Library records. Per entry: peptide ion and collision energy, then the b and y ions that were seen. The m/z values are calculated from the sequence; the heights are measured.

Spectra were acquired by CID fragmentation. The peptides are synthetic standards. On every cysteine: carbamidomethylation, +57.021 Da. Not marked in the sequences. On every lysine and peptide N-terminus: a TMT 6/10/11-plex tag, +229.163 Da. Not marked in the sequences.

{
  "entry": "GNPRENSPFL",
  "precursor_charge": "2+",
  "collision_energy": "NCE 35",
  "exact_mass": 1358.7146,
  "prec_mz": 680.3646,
  "Mz": [279.170,287.192,376.223,392.219,401.235,431.725,449.241,463.255,480.251,492.757,498.287,537.272,541.283,577.298,614.817,654.388,706.341,783.431,862.442,897.474,959.495,984.506,1073.537,1228.627],
  "y": [5,8,21,8,32,8,23,7,4,33,6,3,17,5,100,23,1,9,10,20,24,14,6,1],
  "assignment": ["y2","b1","y3","b5 2+","b2","y7 2+","b6 2+","y4","y8 2+","b7 2+","b3","y9 2+","b8 2+","y5","b9 2+","b4","y6","b5","y7","b6","y8","b7","y9","b9"]
}

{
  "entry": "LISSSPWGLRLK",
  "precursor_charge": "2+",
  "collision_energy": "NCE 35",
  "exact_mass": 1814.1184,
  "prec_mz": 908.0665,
  "Mz": [343.254,376.276,456.338,489.360,543.370,549.853,593.369,630.402,636.885,645.461,663.890,680.401,717.434,720.432,736.943,758.545,814.487,815.566,1000.567,1001.646,1057.588,1098.698,1170.672,1185.731,1272.763,1326.773,1359.795,1439.857,1472.879],
  "y": [49,18,37,12,26,9,11,26,6,17,17,9,45,11,22,6,6,18,12,8,9,70,7,33,32,10,100,13,73],
  "assignment": ["b1","y1","b2","y2","b3","y7 2+","y8 2+","b4","y9 2+","y3","b10 2+","y10 2+","b5","b11 2+","y11 2+","y4","b6","y5","b7","y6","b8","y7","b9","y8","y9","b10","y10","b11","y11"]
}

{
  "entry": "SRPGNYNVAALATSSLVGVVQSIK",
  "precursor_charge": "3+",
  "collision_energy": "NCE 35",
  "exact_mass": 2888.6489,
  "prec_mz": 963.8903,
  "Mz": [314.192,376.276,402.263,473.303,480.308,489.360,509.767,529.842,576.392,586.384,594.820,627.378,630.338,686.880,704.450,722.399,741.421,759.459,772.923,803.519,816.001,816.439,851.519,859.955,887.038,902.587,904.484,916.497,936.572,966.031,994.542,1018.527,1044.076,1058.677,1075.125,1093.610,1117.595,1157.640,1171.761,1188.632,1201.156,1209.184,1257.698,1258.793,1259.669,1345.825,1372.753,1443.791,1446.873,1517.910,1773.068,1831.986],
  "y": [2,67,7,2,2,30,7,5,37,2,7,2,16,40,60,23,5,12,33,91,12,23,100,16,7,49,9,70,58,5,100,5,60,53,2,91,2,74,7,7,42,2,40,26,26,9,5,2,5,5,9,5],
  "assignment": ["b4 2+","y1","y5 2+","b2","y7 2+","y2","b7 2+","y8 2+","y3","y9 2+","b9 2+","b4","b10 2+","b11 2+","y4","b12 2+","b5","y13 2+","b13 2+","y5","y14 2+","b14 2+","y15 2+","b15 2+","y16 2+","y6","b6","b16 2+","y17 2+","b17 2+","b18 2+","b7","b19 2+","y8","y19 2+","b20 2+","b8","b21 2+","y9","b9","b22 2+","y22 2+","b23 2+","y10","b10","y11","b11","b12","y12","y13","y16","b16"]
}

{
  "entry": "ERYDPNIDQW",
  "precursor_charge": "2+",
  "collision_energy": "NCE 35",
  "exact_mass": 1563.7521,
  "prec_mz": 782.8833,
  "Mz": [333.156,359.213,448.183,502.754,515.314,559.296,561.267,616.809,675.310,678.377,680.838,772.362,793.404,1004.500,1117.584,1206.554,1232.611,1360.669],
  "y": [2,9,1,5,2,5,1,100,4,3,29,26,81,3,6,3,8,2],
  "assignment": ["y2","b1","y3","b6 2+","b2","b7 2+","y4","b8 2+","y5","b3","b9 2+","y6","b4","b6","b7","y9","b8","b9"]
}

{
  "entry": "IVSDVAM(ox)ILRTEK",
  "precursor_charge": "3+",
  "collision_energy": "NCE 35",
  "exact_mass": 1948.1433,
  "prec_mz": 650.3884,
  "Mz": [343.254,376.276,442.323,606.366,644.382,653.392,722.923,754.421,787.445,803.955,814.487],
  "y": [67,67,33,67,33,33,33,33,33,100,33],
  "assignment": ["b1","y1","b2","y3","b4","y9 2+","b11 2+","y11 2+","b12 2+","y12 2+","b6"]
}

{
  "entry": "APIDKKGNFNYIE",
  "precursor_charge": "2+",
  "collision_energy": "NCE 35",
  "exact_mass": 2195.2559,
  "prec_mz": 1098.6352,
  "Mz": [511.344,626.371,670.947,685.319,699.458,756.479,785.953,799.362,830.013,843.467,887.035,948.535,968.567,983.629,1025.109,1213.641,1340.887,1397.908,1511.951,1570.899,1659.020,1685.926,1799.010,1896.063],
  "y": [4,50,5,1,3,15,67,10,14,5,63,39,85,9,100,5,5,3,1,41,1,5,1,17],
  "assignment": ["b3","b4","b6 2+","y5","b7 2+","b8 2+","y9 2+","y6","b9 2+","y10 2+","b10 2+","y12 2+","b11 2+","b5","b12 2+","y8","b6","b7","b8","y9","b9","y10","y11","y12"]
}